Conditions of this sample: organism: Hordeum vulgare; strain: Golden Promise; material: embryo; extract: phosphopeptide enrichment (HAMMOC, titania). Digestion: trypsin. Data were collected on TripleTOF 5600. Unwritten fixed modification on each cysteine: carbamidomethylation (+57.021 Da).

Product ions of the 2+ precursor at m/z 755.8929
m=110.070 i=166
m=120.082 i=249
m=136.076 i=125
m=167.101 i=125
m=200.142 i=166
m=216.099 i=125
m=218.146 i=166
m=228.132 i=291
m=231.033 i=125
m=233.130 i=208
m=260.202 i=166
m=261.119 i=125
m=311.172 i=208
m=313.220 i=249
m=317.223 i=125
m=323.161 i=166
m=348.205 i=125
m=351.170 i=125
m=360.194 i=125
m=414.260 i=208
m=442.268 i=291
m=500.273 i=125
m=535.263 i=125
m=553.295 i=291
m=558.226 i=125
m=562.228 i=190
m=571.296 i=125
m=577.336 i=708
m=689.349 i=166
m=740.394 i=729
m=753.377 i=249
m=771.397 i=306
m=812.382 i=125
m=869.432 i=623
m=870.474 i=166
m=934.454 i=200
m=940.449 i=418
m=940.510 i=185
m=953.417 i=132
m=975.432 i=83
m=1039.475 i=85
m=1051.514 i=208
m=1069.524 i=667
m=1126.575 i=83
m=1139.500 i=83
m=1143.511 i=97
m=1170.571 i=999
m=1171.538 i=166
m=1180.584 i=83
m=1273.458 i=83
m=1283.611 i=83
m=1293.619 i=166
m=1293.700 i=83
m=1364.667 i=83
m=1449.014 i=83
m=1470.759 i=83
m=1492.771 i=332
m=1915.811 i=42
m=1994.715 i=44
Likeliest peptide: GGLLTEAEYPYVAK (confidence 0.99)
Mods: none; Calculated mass: 1509.7715 Da; Bonds covered: 9 of 13
Fragment assignments:
* 218.146 = y2
* 317.223 = y3
* 577.336 = y5
* 740.394 = y6
* 869.432 = y7
* 1069.524 = y9
* 535.263 = y9^2+
* 1170.571 = y10
* 228.132 = b3
* 442.268 = b5
* 771.397 = b8
* 934.454 = b9
* 1293.619 = b12
* 1364.667 = b13
* 1051.514 = y9-H2O
* 553.295 = b6-H2O
* 753.377 = b8-H2O
* 200.142 = a3
* 360.194 = internal PYV
* 136.076 = imm Y